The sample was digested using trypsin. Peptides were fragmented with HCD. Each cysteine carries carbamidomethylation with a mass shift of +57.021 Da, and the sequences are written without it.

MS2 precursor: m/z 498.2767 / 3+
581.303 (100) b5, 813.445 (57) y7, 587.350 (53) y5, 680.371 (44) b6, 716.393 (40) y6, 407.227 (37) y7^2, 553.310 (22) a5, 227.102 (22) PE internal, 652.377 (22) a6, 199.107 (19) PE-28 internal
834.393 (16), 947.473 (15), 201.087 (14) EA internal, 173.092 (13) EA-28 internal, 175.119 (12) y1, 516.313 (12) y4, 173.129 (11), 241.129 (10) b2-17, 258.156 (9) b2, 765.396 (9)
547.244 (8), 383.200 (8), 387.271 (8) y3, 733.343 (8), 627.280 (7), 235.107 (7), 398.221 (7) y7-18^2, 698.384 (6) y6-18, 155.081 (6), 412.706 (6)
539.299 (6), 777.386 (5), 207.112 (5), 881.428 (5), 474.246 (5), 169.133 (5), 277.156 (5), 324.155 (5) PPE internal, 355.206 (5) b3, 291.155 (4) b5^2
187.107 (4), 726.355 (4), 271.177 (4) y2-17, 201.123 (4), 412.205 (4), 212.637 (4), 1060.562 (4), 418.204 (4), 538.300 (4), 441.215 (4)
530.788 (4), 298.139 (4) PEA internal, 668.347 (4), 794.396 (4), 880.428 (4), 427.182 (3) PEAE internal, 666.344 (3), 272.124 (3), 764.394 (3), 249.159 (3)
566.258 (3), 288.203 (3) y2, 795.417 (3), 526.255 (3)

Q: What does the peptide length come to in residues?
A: Residue count: 13.

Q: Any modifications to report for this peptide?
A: No, none.

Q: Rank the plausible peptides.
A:
- TRPPEVPEAEVLR, 99%

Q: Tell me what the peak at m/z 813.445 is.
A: The peak at m/z 813.445 belongs to y7, i.e. the last 7 residues (PEAEVLR), charge 1+.